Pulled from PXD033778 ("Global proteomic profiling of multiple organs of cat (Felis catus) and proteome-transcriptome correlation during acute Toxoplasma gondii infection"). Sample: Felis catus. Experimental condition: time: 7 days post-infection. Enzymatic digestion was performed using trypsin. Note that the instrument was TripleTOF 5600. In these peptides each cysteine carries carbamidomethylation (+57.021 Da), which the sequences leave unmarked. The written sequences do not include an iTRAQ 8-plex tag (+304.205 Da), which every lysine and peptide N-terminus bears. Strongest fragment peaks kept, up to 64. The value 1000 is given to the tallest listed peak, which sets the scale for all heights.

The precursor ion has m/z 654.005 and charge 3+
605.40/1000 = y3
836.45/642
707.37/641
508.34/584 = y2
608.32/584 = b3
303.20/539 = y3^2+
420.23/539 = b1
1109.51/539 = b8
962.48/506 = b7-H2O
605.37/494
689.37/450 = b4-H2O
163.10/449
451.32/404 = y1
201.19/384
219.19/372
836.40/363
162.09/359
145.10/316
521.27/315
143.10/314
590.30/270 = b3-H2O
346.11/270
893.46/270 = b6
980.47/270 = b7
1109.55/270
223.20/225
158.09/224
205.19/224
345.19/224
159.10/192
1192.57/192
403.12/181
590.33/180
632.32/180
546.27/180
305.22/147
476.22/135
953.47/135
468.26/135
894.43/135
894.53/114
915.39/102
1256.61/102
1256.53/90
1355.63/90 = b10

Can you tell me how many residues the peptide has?
It contains 13 residues.

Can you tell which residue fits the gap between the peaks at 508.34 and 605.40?
Observed 97.06, residue mass 97.05, matched to proline (P).

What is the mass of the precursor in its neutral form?
The expression (m/z − 1.00728) × 3 evaluates to 1958.993 Da.

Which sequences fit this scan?
DTSVEGSEM[+15.9949]VPGK (confidence 0.99)

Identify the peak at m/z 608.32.
m/z 608.32 represents b3, namely the first 3 residues (DTS), charge 1+.

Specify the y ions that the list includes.
y1, y2 and y3.

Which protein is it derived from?
RCC1-like domain-containing protein (RCC1, A0ABI7ZWZ1), residues 139 to 151.